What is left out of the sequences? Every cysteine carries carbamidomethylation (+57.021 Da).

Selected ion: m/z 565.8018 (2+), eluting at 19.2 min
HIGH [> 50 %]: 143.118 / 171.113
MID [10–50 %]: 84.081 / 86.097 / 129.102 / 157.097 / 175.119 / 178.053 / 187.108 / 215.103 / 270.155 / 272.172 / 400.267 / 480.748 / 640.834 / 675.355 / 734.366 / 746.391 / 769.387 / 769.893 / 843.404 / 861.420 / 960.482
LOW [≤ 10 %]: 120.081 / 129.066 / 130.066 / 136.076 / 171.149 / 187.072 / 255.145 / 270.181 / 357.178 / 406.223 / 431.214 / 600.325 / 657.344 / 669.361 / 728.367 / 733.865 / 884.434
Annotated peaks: y1 +R = 175.119, y2 +P = 272.172, y3 +K = 400.267, y5 +GW(+31.99) = 675.355, y6 +A = 746.391, y7 +D = 861.420, y7 2+ = 431.214, y8 +V = 960.482, y8 2+ = 480.748, b2 +AV = 171.113, b3 +V = 270.181, y2-NH3 = 255.145, y4-H2O = 600.325, y7-H2O = 843.404, a2 = 143.118, internal-AG = 129.066, internal-DA = 187.072, internal-VD-CO = 187.108, internal-VD = 215.103, imm. K-NH3 = 84.081
Proposed sequence: AVVDAGW(+31.99)KPR (highly likely)
PTMs: dioxidation on W7; Error: +0.9 ppm; Intensity explained: 65%; Bond coverage: 7 of 9; Protein match: Electron transfer flavoprotein FAD-binding domain protein (etfA, B0M9M9); Location: 260-269; Neutral mass: 1129.589 Da

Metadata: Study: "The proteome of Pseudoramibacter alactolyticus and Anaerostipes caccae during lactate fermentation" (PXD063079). Species listed for the study: Anaerostipes caccae and Pseudoramibacter alactolyticus. The sample: material: cells; time: mid-exponential phase. Enzymatic digestion was performed using trypsin. The instrument in this experiment was Q Exactive; ions were fragmented by HCD.